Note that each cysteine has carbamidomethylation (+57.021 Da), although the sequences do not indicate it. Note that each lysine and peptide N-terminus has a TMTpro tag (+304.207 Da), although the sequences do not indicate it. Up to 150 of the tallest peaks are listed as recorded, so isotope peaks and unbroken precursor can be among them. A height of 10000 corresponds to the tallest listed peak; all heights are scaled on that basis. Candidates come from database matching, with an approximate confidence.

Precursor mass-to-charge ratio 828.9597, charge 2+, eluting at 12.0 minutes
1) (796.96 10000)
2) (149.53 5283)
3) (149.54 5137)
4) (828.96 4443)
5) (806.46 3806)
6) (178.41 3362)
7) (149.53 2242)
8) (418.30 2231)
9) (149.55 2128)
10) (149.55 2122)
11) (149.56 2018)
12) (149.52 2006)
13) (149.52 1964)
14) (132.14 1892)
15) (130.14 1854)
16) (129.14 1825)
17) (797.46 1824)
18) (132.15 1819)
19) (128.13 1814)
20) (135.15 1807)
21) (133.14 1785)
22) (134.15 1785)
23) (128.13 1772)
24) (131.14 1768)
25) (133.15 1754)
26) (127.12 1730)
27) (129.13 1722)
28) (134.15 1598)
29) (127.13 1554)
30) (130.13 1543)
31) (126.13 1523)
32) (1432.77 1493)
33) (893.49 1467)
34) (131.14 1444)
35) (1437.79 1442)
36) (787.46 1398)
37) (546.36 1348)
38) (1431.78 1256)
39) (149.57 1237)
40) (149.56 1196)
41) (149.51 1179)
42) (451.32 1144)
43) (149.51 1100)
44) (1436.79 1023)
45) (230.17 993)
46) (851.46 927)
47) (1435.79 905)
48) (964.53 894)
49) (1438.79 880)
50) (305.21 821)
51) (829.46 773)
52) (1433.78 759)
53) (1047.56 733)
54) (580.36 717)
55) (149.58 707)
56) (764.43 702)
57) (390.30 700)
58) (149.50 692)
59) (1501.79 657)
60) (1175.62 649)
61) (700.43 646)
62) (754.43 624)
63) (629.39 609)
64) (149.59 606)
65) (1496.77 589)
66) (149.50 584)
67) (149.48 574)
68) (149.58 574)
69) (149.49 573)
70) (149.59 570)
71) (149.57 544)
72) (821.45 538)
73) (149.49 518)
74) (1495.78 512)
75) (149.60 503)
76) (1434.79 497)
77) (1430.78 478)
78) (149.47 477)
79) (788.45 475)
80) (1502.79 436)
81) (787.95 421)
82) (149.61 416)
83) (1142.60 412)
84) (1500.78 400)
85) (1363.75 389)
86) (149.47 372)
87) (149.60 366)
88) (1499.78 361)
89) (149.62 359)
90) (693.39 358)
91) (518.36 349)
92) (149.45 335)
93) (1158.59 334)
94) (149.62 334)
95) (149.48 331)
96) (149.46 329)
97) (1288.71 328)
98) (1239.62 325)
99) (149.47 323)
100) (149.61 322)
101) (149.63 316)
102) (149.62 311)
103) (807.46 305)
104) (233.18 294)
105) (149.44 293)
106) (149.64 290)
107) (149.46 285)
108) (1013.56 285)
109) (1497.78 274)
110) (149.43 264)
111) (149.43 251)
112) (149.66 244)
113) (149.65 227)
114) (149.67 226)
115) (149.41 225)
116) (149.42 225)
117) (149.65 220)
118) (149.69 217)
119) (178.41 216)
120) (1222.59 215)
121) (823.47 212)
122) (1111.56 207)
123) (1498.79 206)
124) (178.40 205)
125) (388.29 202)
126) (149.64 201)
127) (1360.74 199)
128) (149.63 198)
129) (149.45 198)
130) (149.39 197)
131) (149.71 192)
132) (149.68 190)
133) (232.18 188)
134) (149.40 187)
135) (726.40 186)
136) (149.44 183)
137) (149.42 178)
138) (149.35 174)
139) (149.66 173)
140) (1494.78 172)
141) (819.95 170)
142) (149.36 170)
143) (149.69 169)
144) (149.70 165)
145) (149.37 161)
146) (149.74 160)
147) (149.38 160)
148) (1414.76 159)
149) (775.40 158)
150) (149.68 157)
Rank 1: LQM(+15.99)ASPEEK [0.99]
Mods: oxidation on M3 | Chemical formula: C59[13C]14H123N13[15N]4O23S | Theoretical neutral mass: 1655.9050 Da | Explained intensity: 52% | Bond coverage: 7 of 8 | From protein: PCI domain-containing protein 2 (PCID2, Q5JVF3) | Location: 41-49 | Observed mass: 1655.905 Da | Order not fixed by the main ion series: P6-E7
Identified fragments: 451.32: y(1); 580.36: y(2); 806.46: y(4); 893.49: y(5); 964.53: y(6); 1111.56: y(7); 1239.62: y(8); 418.30: b(1); 546.36: b(2); 693.39: b(3); 764.43: b(4); 851.46: b(5); 788.45: y(4)-H2O; 1047.56: y(7)-CH4SO; 1175.62: y(8)-CH4SO; 1222.59: y(8)-NH3; 629.39: b(3)-CH4SO; 700.43: b(4)-CH4SO; 787.46: b(5)-CH4SO; 1013.56: b(7)-CH4SO; 1142.60: b(8)-CH4SO; 390.30: a(1); 518.36: a(2); 823.47: a(5); 796.96: parent-CH4SO^2+; 819.95: parent-H2O^2+; 828.96: parent^2+; 305.21: intact tag; 126.13: reporter; 127.12: reporter; 127.13: reporter; 128.13: reporter; 128.13: reporter; 129.13: reporter; 129.14: reporter; 130.13: reporter; 130.14: reporter; 131.14: reporter; 131.14: reporter; 132.14: reporter; 132.15: reporter; 133.14: reporter; 133.15: reporter; 134.15: reporter; 134.15: reporter; 135.15: reporter; 797.46: parent-CH4SO^2+ isotope; 807.46: y(4) isotope; 829.46: parent^2+ isotope

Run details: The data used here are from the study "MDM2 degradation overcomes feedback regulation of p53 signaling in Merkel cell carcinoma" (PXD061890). The biological material was derived from Homo sapiens. For digestion, trypsin was used. Setup: Orbitrap Fusion Lumos, HCD.